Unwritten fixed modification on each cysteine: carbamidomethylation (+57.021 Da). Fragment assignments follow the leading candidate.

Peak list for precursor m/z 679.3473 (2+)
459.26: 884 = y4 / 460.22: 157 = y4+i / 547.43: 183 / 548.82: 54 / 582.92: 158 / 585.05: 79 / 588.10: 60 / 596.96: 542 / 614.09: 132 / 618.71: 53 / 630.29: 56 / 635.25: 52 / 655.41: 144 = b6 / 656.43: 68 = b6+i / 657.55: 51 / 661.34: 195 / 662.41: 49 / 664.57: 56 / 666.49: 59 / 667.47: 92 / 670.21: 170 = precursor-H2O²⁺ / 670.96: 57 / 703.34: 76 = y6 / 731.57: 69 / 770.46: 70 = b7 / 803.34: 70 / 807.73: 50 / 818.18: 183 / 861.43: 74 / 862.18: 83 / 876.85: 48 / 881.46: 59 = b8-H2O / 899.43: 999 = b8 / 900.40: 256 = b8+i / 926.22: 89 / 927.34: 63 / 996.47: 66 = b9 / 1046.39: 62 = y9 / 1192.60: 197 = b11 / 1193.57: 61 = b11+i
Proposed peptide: IVVEDVDEPPVF [high]
PTMs: none
Molecular formula: C63H96N12O21
Monoisotopic mass: 1356.6813 Da
Intensity explained: 55%
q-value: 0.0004
Source protein: Cadherin-6 (CDH6, P55285)
Species: Homo sapiens
Observed mass: 1356.680 Da

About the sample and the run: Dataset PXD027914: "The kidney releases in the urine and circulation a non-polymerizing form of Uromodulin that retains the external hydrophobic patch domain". Sample from Homo sapiens. The proteins had been digested by chymotrypsin. Fragmentation was done with CID. MS2 resolution: low (0.5 m/z tolerance).